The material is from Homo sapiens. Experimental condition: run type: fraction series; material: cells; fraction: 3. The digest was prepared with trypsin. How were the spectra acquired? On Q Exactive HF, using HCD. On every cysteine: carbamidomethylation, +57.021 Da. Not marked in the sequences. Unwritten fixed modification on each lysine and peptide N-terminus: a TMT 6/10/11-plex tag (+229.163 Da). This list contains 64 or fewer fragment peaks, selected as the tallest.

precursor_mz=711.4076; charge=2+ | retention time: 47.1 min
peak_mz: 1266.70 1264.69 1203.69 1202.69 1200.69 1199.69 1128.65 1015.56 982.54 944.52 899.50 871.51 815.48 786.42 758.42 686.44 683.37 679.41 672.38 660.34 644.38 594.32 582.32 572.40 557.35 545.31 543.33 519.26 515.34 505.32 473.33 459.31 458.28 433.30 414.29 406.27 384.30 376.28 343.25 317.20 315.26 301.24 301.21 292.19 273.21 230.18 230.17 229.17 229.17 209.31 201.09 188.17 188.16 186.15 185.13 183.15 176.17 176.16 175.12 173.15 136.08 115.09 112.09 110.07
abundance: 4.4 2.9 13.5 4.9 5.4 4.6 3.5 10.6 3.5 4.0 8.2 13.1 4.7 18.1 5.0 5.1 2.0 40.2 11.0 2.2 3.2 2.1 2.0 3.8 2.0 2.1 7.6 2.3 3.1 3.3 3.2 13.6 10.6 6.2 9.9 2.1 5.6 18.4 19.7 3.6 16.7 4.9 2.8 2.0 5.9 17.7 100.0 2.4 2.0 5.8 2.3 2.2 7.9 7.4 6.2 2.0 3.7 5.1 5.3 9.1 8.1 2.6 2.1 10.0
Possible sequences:
1. IAEENIM(+15.99)K (secure, 99%)
Organism: Homo sapiens
Interpreted peaks: 230.17 whole tag, 315.26 a1, 343.25 b1, 376.28 y1, 414.29 b2, 459.31 y2-CH4SO, 515.34 a3, 543.33 b3, 572.40 y3-CH4SO, 644.38 a4, 672.38 b4, 679.41 p-CH4SO 2+, 686.44 y4-CH4SO, 758.42 a5, 786.42 b5, 815.48 y5-CH4SO, 871.51 a6, 899.50 b6, 944.52 y6-CH4SO, 982.54 b7-CH4SO, 1015.56 y7-CH4SO